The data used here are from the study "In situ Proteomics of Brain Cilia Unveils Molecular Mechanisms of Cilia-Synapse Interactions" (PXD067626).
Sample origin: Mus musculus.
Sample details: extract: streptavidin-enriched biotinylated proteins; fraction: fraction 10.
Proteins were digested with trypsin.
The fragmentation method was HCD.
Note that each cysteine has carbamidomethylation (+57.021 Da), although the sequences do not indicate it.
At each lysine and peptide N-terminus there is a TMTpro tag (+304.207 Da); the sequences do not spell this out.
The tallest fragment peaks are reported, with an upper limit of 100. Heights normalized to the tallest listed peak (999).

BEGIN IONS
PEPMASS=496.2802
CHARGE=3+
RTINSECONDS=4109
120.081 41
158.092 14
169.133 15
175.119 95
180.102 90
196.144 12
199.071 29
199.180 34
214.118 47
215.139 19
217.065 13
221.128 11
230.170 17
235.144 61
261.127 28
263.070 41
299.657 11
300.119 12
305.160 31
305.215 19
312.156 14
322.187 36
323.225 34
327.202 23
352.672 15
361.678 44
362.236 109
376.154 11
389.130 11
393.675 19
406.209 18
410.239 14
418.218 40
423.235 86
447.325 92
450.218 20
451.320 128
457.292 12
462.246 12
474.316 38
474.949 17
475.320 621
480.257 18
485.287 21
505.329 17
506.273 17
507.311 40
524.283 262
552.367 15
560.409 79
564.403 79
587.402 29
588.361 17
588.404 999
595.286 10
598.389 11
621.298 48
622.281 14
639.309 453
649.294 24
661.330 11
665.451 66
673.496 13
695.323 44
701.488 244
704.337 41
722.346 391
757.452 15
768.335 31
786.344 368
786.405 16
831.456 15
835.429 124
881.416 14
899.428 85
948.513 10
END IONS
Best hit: GLLLM[Oxidation]DTTFR [very strong, 99%]
Chemical formula: C60[13C]7H112N14[15N]2O19S
Error: +0.1 ppm
Share of listed intensity explained: 80%
Bonds covered: 9 of 9
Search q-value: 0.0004
Precursor neutral mass: 1485.819 Da
Peptide ends: one end was not made by the enzyme
Residues the ladder does not order: none
Annotation: y1 (175.12) | y2 (322.19) | y3 (423.24) | y4 (524.28) | y5 (639.31) | y6 (786.34) | y6^2+ (393.68) | y7 (899.43) | y7^2+ (450.22) | b1 (362.24) | b2 (475.32) | b3 (588.40) | b4 (701.49) | y1-NH3 (158.09) | y2-NH3 (305.16) | y3-NH3 (406.21) | y4-H2O (506.27) | y5-H2O (621.30) | y5-NH3 (622.28) | y6-CH4SO (722.35) | y6-H2O (768.34) | y6-CH4SO^2+ (361.68) | y7-CH4SO (835.43) | y7-H2O (881.42) | y7-CH4SO^2+ (418.22) | y8-CH4SO (948.51) | a2 (447.33) | a3 (560.41) | a4 (673.50) | p-CH4SO^3+ (474.95) | internal-LM[Oxidation] (261.13) | internal-M[Oxidation]D (263.07) | internal-LM[Oxidation]D (376.15) | imm F (120.08) | cleaved tag (305.22)